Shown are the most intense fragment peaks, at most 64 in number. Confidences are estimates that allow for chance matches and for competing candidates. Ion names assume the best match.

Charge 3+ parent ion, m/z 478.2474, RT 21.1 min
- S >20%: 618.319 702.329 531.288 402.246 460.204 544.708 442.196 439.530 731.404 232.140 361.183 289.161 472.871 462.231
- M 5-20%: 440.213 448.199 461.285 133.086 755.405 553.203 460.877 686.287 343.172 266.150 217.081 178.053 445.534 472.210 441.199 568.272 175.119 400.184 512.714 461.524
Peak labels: {"175.119": "y1 +R", "531.288": "y4 +LQD", "266.150": "y4^2", "618.319": "y5 +S", "731.404": "y6 +I", "217.081": "b2 +SE", "702.329": "b7"}
Interpretation: SESEVAVISLQDR [90%]
Modifications: none | Calculated mass: 1431.7205 Da | Precursor mass error: -0.1 ppm | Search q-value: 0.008

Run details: Metaproteomic analysis of biological traces recovered from historical garments to identify proteins from humans, microbes and other organisms. Thirteen textile samples were analysed. Conditions of this sample: material: biological traces on historical clothing; extract: SDS-PAGE single band, trypsin digest. The digestion used trypsin. Data were collected on Orbitrap Astral.